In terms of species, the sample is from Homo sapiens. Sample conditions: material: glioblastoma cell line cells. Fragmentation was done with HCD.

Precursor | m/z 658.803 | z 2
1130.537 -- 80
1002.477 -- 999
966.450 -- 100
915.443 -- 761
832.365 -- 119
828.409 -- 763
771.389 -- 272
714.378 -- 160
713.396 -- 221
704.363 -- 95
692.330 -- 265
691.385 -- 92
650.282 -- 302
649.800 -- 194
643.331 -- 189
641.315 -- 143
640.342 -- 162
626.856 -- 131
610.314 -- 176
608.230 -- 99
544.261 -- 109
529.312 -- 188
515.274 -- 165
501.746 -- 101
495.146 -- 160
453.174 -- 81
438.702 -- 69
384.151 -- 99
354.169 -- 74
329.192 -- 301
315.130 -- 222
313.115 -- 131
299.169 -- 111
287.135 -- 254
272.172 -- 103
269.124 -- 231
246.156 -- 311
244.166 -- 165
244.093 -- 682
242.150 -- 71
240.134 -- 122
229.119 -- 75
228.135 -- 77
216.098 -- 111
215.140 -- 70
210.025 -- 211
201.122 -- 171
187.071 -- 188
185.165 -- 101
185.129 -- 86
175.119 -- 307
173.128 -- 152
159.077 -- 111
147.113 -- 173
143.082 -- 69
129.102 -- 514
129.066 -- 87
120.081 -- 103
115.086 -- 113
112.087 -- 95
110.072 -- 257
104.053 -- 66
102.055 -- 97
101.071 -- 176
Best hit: ADGASSGGAQWGPR
Posterior probability: 0.99
Modifications: none
Molecular formula: C54H81N19O20
Monoisotopic mass: 1315.5905 Da
Matched intensity: 50%
Bonds covered: 11 of 13
Protein match: Rho guanine nucleotide exchange factor 40 (ARHGEF40, Q8TER5)
Taxon: Homo sapiens
Precursor neutral mass: 1315.591 Da
Order not shown by the fragments: A1-D2, G8-A9
Fragment assignments:
1130.537 -- 80 (y12)
1002.477 -- 999 (y10)
966.450 -- 100 (none)
915.443 -- 761 (y9)
832.365 -- 119 (none)
828.409 -- 763 (y8)
771.389 -- 272 (y7)
714.378 -- 160 (none)
713.396 -- 221 (none)
704.363 -- 95 (none)
692.330 -- 265 (none)
691.385 -- 92 (none)
650.282 -- 302 (none)
649.800 -- 194 (precursor-H2O++)
643.331 -- 189 (y5)
641.315 -- 143 (none)
640.342 -- 162 (none)
626.856 -- 131 (none)
610.314 -- 176 (none)
608.230 -- 99 (none)
544.261 -- 109 (none)
529.312 -- 188 (none)
515.274 -- 165 (y4)
501.746 -- 101 (y10++)
495.146 -- 160 (none)
453.174 -- 81 (none)
438.702 -- 69 (none)
384.151 -- 99 (b5-H2O)
354.169 -- 74 (none)
329.192 -- 301 (y3)
315.130 -- 222 (b4)
313.115 -- 131 (none)
299.169 -- 111 (none)
287.135 -- 254 (a4)
272.172 -- 103 (y2)
269.124 -- 231 (none)
246.156 -- 311 (none)
244.166 -- 165 (none)
244.093 -- 682 (b3)
242.150 -- 71 (none)
240.134 -- 122 (none)
229.119 -- 75 (none)
228.135 -- 77 (none)
216.098 -- 111 (a3)
215.140 -- 70 (none)
210.025 -- 211 (none)
201.122 -- 171 (none)
187.071 -- 188 (b2)
185.165 -- 101 (none)
185.129 -- 86 (none)
175.119 -- 307 (y1)
173.128 -- 152 (none)
159.077 -- 111 (a2)
147.113 -- 173 (none)
143.082 -- 69 (none)
129.102 -- 514 (none)
129.066 -- 87 (GA internal)
120.081 -- 103 (none)
115.086 -- 113 (none)
112.087 -- 95 (imm R-NH3)
110.072 -- 257 (none)
104.053 -- 66 (none)
102.055 -- 97 (none)
101.071 -- 176 (imm Q)